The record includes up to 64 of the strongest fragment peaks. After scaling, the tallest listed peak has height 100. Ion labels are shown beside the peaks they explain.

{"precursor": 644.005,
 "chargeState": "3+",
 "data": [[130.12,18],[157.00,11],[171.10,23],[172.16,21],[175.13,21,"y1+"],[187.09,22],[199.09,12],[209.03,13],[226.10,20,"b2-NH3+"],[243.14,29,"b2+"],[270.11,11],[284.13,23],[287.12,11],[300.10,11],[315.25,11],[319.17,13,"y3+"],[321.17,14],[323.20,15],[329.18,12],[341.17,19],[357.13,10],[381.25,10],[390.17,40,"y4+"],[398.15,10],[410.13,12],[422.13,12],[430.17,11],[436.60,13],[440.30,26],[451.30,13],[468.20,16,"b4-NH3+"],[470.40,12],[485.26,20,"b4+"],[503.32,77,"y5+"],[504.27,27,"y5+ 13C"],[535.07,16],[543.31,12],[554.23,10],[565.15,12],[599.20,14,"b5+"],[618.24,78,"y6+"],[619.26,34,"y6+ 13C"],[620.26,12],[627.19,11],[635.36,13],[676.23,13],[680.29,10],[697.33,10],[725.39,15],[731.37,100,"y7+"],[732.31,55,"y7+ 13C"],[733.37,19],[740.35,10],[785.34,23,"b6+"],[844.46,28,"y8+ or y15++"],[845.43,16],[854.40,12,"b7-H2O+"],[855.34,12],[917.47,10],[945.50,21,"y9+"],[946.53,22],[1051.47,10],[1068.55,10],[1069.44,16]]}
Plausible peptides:
* NQIENWSLTILDIASGR [0.99]
PTMs: none; Molecular formula: C84H136N24O28; Calculated mass: 1928.9956 Da; Matched intensity: 50%; Bond coverage: 11 of 16; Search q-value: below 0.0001; Protein: Peptidase C14, caspase catalytic subunit P20 (Tery_2012, Q113R4); Species: Trichodesmium erythraeum; Measured neutral mass: 1928.993 Da

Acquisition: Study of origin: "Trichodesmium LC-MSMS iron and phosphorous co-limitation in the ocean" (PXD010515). The specimen is from Trichodesmium erythraeum IMS101. Conditions of this sample: strain: IMS101. The proteins were cleaved with trypsin. MS instrument: Orbitrap Fusion. Fragment m/z values are accurate only to about 0.5.